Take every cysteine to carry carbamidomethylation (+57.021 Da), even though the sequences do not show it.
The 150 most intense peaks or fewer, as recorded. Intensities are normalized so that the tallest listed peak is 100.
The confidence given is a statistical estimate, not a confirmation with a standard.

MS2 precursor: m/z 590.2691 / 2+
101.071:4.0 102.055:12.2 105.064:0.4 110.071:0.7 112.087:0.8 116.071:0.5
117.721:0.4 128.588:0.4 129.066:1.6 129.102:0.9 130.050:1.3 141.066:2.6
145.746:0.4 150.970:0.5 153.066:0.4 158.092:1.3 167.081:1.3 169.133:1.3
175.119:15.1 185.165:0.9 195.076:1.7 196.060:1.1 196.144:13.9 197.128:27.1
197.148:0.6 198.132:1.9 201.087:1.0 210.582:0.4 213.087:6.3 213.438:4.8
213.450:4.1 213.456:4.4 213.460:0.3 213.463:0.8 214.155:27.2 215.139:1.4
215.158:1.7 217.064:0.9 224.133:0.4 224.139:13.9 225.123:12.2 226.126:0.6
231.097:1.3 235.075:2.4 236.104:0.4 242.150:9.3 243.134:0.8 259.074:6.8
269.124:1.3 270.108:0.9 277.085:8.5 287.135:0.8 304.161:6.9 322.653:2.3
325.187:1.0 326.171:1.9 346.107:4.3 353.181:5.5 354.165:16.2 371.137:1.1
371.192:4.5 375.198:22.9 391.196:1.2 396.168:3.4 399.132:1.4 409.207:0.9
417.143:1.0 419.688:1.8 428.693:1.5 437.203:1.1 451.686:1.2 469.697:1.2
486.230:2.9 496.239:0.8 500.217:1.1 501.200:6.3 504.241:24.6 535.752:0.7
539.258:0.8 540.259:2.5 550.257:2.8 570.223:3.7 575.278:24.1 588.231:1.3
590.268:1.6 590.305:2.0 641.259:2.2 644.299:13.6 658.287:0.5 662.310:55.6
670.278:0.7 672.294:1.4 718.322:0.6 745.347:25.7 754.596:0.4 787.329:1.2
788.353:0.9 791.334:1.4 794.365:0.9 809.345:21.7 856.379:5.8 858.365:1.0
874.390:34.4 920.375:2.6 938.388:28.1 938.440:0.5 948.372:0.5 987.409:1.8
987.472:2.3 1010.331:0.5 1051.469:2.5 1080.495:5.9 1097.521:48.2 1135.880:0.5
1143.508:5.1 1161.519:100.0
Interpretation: QLEM[+15.9949]SAEAER [very high, 99%]
Molecular formula: C46H78N14O20S
Theoretical neutral mass: 1178.5238 Da
Mass error: -0.1 ppm
Protein match: Plectin (PLEC, Q15149)
Taxon: Homo sapiens
Order taken from the database: none
Peaks accounted for:
- 662.310: y6
- 874.390: y8-CH4SO
- 938.388: y8
- 214.155: a2
- 745.347: y7-CH4SO
- 504.241: y4
- 575.278: y5
- 375.198: y3
- 809.345: y7
- 354.165: b3-NH3
- 175.119: y1
- 224.139: b2-H2O
- 644.299: y6-H2O
- 225.123: b2-NH3
- 102.055: imm. E
- 242.150: b2
- 277.085: internal EM[+15.9949]
- 304.161: y2
- 259.074: internal EM[+15.9949]-H2O
- 501.200: b4-NH3
- 353.181: b3-H2O
- 371.192: b3
- 101.071: a1
- 396.168: y7-H2O++
- 486.230: y4-H2O
- 920.375: y8-H2O
- 1051.469: y9
- 235.075: internal M[+15.9949]S
- 322.653: y6-H2O++
- 987.472: y9-CH4SO
- 987.409: b9-H2O
- 215.158: a2 iso1
- 590.268: precursor++
- 791.334: y7-H2O
- 215.139: internal LE-CO
- 588.231: b5-NH3
- 158.092: y1-NH3
- 787.329: b7-H2O
- 469.697: y8++
- 500.217: b4-H2O
- 201.087: internal AE
- 858.365: b8-H2O
- 217.064: internal M[+15.9949]S-H2O
- 287.135: y2-NH3
- 112.087: imm. R-NH3
- 243.134: internal LE
- 226.126: b2-NH3 iso1
- 658.287: b6-H2O

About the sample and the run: The sample was sourced from Homo sapiens. Conditions of this sample: strain: U2OS; material: cell lysate pull-down (bound fraction); extract: nanotrap immunoprecipitation. Cleavage enzyme: trypsin. These spectra were measured on Q Exactive HF. The software merged each recognised isotope cluster into one peak at charge 1.